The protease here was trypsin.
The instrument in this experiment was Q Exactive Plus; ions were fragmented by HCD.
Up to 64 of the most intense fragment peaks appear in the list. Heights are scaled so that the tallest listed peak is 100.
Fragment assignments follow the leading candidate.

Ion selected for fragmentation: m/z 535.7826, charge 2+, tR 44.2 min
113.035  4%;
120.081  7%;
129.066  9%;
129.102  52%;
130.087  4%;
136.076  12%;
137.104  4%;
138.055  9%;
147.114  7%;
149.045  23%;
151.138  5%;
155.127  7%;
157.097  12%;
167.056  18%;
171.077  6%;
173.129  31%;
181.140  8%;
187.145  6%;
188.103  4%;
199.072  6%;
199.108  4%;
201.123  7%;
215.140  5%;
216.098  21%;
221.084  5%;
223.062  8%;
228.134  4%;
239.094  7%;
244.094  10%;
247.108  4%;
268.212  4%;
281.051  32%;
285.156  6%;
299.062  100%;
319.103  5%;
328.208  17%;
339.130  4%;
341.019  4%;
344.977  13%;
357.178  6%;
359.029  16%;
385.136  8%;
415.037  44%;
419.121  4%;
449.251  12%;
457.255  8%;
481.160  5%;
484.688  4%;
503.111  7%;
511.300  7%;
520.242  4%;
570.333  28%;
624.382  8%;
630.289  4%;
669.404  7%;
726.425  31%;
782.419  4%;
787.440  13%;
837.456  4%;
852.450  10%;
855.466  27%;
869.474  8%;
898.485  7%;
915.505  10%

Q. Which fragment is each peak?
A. y1 +R[+6.0201] = 181.140 | y2 +F = 328.208 | y3 +E = 457.255 | y4 +I = 570.333 | y5 +V = 669.404 | y6 +G = 726.425 | y7 +E = 855.466 | b2 +TN = 216.098 | y7-H2O = 837.456 | b2-NH3 = 199.072 | b4-NH3 = 385.136 | a2 = 188.103 | Imm-F = 120.081

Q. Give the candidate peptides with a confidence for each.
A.
1. TNEGVIEFR[+6.0201] - 99%